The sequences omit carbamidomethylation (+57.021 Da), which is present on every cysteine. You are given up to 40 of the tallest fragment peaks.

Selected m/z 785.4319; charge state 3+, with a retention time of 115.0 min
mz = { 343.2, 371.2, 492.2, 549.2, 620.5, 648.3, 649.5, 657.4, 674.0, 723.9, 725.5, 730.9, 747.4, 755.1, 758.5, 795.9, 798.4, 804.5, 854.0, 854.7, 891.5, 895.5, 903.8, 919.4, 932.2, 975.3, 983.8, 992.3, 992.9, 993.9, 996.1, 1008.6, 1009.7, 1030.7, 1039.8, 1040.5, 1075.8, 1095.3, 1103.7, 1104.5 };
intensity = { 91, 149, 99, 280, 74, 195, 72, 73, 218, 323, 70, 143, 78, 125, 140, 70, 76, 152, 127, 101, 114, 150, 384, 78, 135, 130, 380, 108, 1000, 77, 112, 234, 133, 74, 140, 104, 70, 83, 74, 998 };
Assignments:
492.2 → y4
549.2 → y5 +G
648.3 → y6 +V
747.4 → y7 +V
891.5 → y9 +SG
674.0 → y14^2+
992.9 → y21^2+
371.2 → b4
725.5 → b8
895.5 → b10 +GL
1008.6 → b11 +L
854.0 → b19^2+
903.8 → b20^2+ +V
932.2 → b21^2+ +G
996.1 → b22^2+ +K
1039.8 → b23^2+ +S
1104.5 → b24^2+ +E
983.8 → y21-H2O^2+
1030.7 → b23-H2O^2+
1095.3 → b24-H2O^2+
343.2 → a4
804.5 → y8 or b18^2+
1009.7 → b11 13C
Sequence: ASVIPGSLGLLPSASLSGVVGKSEE - high
Chemical formula: C103H176N26O36; Error: -0.1 ppm; Explained intensity: 75%; Protein: 3-isopropylmalate dehydrogenase (leu1, P18869); Residues: 255-279; Precursor neutral mass: 2353.274 Da; Order taken from the database: A1-I4, P5-L8, G9-L10, P12-L16, S17-G18

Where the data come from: Taxonomy: Schizosaccharomyces pombe OY26. Sample conditions: strain: oy26; material: whole cell lysate; extract: in-gel digest with GluC. Digestion: Glu-C. These are CID spectra acquired on LTQ Orbitrap Elite. Fragment m/z values are accurate only to about 0.5.